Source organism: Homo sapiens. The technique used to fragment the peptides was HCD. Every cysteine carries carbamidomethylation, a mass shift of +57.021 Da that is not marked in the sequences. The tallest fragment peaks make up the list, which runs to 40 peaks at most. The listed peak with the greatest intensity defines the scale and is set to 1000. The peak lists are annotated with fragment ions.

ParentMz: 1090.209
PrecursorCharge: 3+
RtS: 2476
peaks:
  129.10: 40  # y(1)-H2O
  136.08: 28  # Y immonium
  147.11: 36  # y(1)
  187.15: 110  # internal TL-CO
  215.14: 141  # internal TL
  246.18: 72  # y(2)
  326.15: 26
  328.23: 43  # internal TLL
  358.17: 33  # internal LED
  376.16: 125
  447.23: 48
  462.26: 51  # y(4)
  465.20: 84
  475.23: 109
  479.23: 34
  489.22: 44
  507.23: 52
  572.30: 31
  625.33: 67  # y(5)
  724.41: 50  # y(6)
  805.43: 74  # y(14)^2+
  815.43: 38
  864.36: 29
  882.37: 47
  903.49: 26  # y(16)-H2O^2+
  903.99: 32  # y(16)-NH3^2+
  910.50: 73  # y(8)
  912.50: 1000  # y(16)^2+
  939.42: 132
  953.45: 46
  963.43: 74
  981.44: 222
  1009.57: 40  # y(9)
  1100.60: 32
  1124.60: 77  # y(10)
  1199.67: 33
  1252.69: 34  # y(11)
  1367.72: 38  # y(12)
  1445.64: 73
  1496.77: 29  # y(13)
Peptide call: TQLGEEEEANTSRTLLEDKDVSVVYSEVK
ID confidence: 0.90
Also possible: n/a
Formula: C138H226N36O55
Share of listed intensity explained: 62%
Taxon: Homo sapiens
Measured neutral mass: 3267.605 Da
Residues the ladder does not order: T1-R13, T14-L15, S22-V23, S26-E27